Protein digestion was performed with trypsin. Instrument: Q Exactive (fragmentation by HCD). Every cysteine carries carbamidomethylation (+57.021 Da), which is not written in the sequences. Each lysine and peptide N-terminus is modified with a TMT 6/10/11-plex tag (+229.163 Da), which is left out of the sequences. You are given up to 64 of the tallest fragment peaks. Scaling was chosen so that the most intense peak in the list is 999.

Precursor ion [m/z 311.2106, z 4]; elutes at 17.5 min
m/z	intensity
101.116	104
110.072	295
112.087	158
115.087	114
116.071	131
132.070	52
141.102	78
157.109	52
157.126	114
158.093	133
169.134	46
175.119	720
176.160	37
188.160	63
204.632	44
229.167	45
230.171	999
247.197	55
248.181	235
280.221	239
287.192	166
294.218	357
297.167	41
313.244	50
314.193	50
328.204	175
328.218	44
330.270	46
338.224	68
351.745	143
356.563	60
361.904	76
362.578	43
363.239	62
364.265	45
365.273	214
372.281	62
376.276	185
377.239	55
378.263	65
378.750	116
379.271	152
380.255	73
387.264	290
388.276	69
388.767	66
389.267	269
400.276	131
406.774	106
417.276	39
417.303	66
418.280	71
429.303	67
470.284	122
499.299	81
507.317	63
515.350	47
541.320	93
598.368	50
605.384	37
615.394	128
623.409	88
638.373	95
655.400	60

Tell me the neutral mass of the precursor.
1240.813 Da [(m/z − 1.00728) × 4].

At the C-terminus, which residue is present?
The residue is arginine (R).

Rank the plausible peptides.
KPAGVRR, probability 95%

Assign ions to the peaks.
- cleaved tag, 230.171
- y1, 175.119
- b1 2+, 294.218
- y6 2+, 328.204
- imm R-NH3, 112.087
- y1-NH3, 158.093
- y4-NH3, 470.284
- b4 2+, 406.774
- y6-NH3, 638.373
- y5-NH3, 541.320
- b3 2+, 378.263
- y6, 655.400
- y1-H2O, 157.109
- y2-NH3, 314.193

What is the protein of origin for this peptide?
Histone H1.2 (H1-2, P15864), residues 27 to 33.

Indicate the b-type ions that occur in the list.
b1, b3 and b4.